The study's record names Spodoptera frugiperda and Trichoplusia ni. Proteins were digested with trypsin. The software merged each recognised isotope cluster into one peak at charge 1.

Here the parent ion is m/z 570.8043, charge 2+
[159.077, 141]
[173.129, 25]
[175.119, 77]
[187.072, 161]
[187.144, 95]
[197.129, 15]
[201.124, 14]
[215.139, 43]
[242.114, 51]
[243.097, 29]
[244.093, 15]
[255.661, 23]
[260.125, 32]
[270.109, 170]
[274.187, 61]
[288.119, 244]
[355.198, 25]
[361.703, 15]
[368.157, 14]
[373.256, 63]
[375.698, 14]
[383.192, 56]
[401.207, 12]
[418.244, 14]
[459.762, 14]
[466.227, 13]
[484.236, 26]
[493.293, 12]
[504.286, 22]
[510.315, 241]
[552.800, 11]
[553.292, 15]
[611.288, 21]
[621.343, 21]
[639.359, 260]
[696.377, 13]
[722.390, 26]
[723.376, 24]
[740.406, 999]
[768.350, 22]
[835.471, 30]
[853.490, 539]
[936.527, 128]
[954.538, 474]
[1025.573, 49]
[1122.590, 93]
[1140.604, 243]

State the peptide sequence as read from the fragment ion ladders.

For precursor m/z 570.8043 and charge 2+: neutral mass 1139.594 Da.

From the C-terminus, the y series, with water plus one proton (19.018) as its origin:
y1 175.119: +156.101 = R
y2 274.187: +99.068 = V
y3 373.256: +99.069 = V
y4 510.315: +137.059 = H
y5 639.359: +129.044 = E
y6 740.406: +101.047 = T
y7 853.490: +113.084 = L/I
y8 954.538: +101.048 = T
y9 1025.573: +71.035 = A
Mass difference, last y ion to MH+: 115.03 = D

Here is the b series, read from the N-terminus and starting from a proton (1.007):
b? 187.072: +186.065 = possibly W, or A + D, or E + G
b? 288.119: +101.047 = T
b? 401.207: +113.088 = L/I
b? 768.350: +367.143 = an unassigned stretch
MH+ less water exceeds the last b ion by 354.24, corresponding to an unassigned stretch

The match is DATLTEHVVR (calculated mass 1139.593 Da). Caveat: nothing in these steps tells L from I.

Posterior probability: 99%
Explained peaks: 175.12: y1+, 274.19: y2+, 373.26: y3+, 510.32: y4+, 639.36: y5+, 740.41: y6+, 853.49: y7+, 954.54: y8+, 1025.57: y9+, 187.07: b2+, 288.12: b3+, 401.21: b4+, 768.35: b7+, 493.29: y4-NH3+, 621.34: y5-H2O+, 722.39: y6-H2O+, 723.38: y6-NH3+, 361.70: y6-H2O++, 418.24: y7-H2O++, 936.53: y8-H2O+, 504.29: y9-H2O++, 270.11: b3-H2O+, 383.19: b4-H2O+, 484.24: b5-H2O+, 159.08: a2+, 260.13: a3+, 1140.60: parent+, 187.14: int. TL-CO, 197.13: int. TL-H2O, 215.14: int. TL, 368.16: int. TEH